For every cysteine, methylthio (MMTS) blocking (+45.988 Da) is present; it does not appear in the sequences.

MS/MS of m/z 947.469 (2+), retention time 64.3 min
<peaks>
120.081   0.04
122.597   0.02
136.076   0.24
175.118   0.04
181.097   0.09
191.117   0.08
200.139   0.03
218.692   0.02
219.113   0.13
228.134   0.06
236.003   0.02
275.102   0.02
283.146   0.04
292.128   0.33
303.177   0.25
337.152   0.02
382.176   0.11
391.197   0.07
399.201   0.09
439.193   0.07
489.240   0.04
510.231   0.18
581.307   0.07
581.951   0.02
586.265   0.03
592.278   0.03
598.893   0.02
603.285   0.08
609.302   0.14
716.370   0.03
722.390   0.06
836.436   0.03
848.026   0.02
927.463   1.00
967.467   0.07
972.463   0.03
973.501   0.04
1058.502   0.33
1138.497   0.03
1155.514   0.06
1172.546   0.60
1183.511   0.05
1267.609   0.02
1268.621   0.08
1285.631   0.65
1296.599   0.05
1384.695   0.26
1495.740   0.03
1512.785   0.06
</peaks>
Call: AFYQVLNMPNLNADQR (confident)
Modifications: none; Elemental formula: C83H128N24O25S; Share of listed intensity explained: 86%; Bonds covered: 12 of 15; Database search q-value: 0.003; Taxon: Staphylococcus aureus; Order not shown by the fragments: A1-F2, P9-N10, A13-D14
Fragment matches: 927.463: y8 | 1285.631: y11 | 1172.546: y10 | 292.128: int(YQ) | 1058.502: y9 | 1384.695: y12 | 303.177: y2 | 136.076: imm. Y | 510.231: b4 | 609.302: b5 | 219.113: b2 | 382.176: b3 | 603.285: y5 | 191.117: a2 | 391.197: int(YQV) | 967.467: b8 | 581.307: a5 | 722.390: b6 | 228.134: int(QV) | 1155.514: y10-NH3 | 489.240: y4 | 175.118: y1 | 120.081: imm. F | 716.370: y6 | 200.139: int(QV-CO) | 1495.740: y13-NH3 | 592.278: b5-NH3 | 836.436: b7 | 1267.609: y11-H2O

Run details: For digestion, trypsin was used. Peptides were fragmented with HCD.